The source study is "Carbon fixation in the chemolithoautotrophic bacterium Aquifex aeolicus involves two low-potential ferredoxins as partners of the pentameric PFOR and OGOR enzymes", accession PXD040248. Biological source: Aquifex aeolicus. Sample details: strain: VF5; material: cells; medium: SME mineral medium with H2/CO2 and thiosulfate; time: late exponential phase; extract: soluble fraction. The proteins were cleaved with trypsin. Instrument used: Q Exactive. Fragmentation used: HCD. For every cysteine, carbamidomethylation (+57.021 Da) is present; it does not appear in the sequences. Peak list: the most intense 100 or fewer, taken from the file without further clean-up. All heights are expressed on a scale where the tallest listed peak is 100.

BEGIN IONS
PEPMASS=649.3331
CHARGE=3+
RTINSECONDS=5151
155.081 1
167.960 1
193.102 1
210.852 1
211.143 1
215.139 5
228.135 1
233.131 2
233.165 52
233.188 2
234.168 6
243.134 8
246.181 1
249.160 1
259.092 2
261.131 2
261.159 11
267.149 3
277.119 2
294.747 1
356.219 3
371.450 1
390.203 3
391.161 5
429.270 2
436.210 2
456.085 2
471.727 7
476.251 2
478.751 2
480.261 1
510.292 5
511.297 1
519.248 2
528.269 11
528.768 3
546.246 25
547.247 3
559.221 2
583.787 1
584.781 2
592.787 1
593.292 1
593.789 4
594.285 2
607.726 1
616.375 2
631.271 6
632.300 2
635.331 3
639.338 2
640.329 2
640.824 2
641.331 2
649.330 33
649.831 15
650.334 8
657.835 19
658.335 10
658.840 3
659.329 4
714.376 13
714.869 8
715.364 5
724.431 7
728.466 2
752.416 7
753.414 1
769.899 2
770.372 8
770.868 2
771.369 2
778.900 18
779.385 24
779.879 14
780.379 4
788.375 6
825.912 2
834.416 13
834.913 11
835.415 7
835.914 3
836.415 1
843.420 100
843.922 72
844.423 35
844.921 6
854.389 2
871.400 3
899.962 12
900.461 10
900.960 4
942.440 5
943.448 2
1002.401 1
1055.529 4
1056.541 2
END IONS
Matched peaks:
211.143  internal IP
215.139  internal IE-CO
233.165  a(2)+
234.168  a(2)+ 13C
243.134  internal IE
259.092  internal EE
261.159  b(2)+
390.203  b(3)+
480.261  y(7)++
519.248  b(4)+
649.330  parent+++
657.835  y(10)++
658.335  y(10)++ 13C
658.840  y(10)++ 13C2
714.376  y(11)++
769.899  y(12)-H2O++
770.372  b(12)-H2O++
770.868  b(12)-H2O++ 13C
771.369  b(12)-H2O++ 13C2
778.900  y(12)++
779.385  b(12)++
834.416  y(13)-H2O++
834.913  y(13)-H2O++ 13C
835.415  y(13)-H2O++ 13C2
835.914  y(13)-H2O++ 13C3
843.420  y(13)++
843.922  y(13)++ 13C
844.423  y(13)++ 13C2
844.921  y(13)++ 13C3
899.962  y(14)++
900.461  y(14)++ 13C
900.960  y(14)++ 13C2
Hits:
* FIEEIPEEERRELEK, 99%
Mods: none | Molecular formula: C85H136N22O30 | Error: -0.9 ppm | From protein: Putative L-lysine 2,3-aminomutase aq_1632 (aq_1632, O67554) | Position in protein: 13-27 | Species: Aquifex aeolicus